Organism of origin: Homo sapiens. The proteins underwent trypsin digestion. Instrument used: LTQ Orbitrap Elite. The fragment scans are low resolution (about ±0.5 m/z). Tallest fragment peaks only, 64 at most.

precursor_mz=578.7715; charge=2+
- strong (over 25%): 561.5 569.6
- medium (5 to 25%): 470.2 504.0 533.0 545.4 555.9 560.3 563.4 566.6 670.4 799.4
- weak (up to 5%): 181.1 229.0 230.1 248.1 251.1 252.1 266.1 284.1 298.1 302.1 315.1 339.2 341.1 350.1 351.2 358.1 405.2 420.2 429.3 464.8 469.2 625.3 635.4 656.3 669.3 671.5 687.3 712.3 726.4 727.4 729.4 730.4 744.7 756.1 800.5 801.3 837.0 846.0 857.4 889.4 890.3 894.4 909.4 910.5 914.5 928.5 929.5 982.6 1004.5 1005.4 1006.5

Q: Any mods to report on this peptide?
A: Yes, namely a heavy SILAC label on R10.

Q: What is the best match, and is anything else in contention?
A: NNEETVMSAR[+6.0201]
Confidence: 99%
Could also be: -

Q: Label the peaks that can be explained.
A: b2 = 229.0, y3 = 339.2, b3 = 358.1, y8(2+) = 464.8, b4-18 = 469.2, a5 = 560.3, b6-18 = 669.3, b6 = 687.3, y7 = 799.4, y7+i = 800.5, y8 = 928.5, y8+i = 929.5

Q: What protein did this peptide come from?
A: Nuclear speckle splicing regulatory protein 1 (NSRP1, Q9H0G5), residues 527 to 536.

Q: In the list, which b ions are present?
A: b2, b3 and b6.